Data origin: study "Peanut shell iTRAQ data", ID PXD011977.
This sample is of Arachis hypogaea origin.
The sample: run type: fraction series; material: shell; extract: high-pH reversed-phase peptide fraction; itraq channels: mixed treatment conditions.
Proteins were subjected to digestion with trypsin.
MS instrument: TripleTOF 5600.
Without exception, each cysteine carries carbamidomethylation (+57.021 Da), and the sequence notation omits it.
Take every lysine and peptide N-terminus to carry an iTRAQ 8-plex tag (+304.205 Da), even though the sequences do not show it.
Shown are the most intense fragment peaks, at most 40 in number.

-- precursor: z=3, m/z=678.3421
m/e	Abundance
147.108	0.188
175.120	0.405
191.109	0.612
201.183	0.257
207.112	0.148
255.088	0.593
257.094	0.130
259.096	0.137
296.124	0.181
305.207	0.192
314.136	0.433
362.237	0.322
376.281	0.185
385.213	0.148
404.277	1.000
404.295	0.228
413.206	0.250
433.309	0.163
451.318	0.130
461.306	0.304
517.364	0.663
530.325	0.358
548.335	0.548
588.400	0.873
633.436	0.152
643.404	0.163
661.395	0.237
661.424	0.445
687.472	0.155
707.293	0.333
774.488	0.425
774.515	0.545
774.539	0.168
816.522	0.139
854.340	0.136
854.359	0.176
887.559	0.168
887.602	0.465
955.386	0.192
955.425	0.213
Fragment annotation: 707.293 -> y7 | 854.359 -> y8 | 955.386 -> y9 | 517.364 -> b2 | 588.400 -> b3 | 687.472 -> b4 | 816.522 -> b5
What it could be: {"IVAVEFDTFSNSDIGD": 0.75, "anything else": 0.25}